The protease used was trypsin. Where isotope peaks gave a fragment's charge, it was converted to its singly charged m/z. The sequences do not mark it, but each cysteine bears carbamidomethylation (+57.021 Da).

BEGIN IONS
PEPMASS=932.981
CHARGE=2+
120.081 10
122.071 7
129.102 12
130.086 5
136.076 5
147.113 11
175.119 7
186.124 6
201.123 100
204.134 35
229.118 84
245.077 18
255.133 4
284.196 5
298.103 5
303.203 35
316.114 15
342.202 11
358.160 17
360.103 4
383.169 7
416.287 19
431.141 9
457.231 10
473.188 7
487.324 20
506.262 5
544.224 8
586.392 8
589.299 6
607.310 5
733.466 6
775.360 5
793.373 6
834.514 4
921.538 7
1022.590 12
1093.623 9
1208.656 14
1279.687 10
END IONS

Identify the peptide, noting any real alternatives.
DILDEADATSTFVAIVGK
Estimated confidence: high, 99%

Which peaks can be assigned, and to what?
{"immonium F": 120.081, "y1-H2O+": 129.102, "y1-NH3+": 130.086, "y1+": 147.113, "y2-H2O+": 186.124, "a2+": 201.123, "y2+": 204.134, "b2+": 229.118, "internal-DE": 245.077, "internal-VAI": 284.196, "internal-DEA-H2O": 298.103, "y3+": 303.203, "internal-DEA": 316.114, "b3+": 342.202, "internal-LDE": 358.160, "y4+": 416.287, "internal-DEAD": 431.141, "b4+": 457.231, "y5+": 487.324, "y6+": 586.392, "y7+": 733.466, "y8+": 834.514, "y9+": 921.538, "y10+": 1022.590, "y11+": 1093.623, "y12+": 1208.656, "y13+": 1279.687}